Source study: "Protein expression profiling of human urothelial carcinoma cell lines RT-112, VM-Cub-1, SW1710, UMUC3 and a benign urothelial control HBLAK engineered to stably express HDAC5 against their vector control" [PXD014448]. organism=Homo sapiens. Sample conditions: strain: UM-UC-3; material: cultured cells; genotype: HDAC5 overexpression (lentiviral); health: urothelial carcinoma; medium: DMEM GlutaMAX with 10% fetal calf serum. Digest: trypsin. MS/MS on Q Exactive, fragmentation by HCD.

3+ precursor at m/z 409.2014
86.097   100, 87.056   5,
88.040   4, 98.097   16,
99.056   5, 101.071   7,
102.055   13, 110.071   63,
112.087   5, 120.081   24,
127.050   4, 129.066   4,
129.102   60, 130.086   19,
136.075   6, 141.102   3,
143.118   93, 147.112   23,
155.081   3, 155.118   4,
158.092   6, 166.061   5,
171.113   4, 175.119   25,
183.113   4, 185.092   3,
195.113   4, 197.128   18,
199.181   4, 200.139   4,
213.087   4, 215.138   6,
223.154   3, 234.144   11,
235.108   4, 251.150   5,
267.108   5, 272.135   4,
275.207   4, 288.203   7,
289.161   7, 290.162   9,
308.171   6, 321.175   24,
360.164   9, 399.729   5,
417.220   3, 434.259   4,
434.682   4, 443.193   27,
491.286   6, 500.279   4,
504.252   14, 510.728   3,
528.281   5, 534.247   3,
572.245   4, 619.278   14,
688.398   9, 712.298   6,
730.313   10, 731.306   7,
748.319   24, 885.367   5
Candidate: [Carbamidomethyl]-LGIHEDSQNR - 0.70
What each peak is: Imm-L/I = 86.097 | a1 = 143.118 | Imm-H = 110.071 | y7²⁺ = 443.193 | y1 = 175.119 | y6 = 748.319 | y4 = 504.252 | y5 = 619.278 | Imm-E = 102.055 | y6-H2O = 730.313 | Imm-Q = 101.071 | y2 = 289.161 | y1-NH3 = 158.092 | internal GIH = 308.171 | Imm-R-NH3 = 112.087 | internal IH = 251.150 | Imm-N = 87.056 | internal HE = 267.108 | y2-NH3 = 272.135 | Imm-D = 88.040 | y7-NH3²⁺ = 434.682 | a2 = 200.139 | b1 = 171.113 | y3 = 417.220 | internal IH-CO = 223.154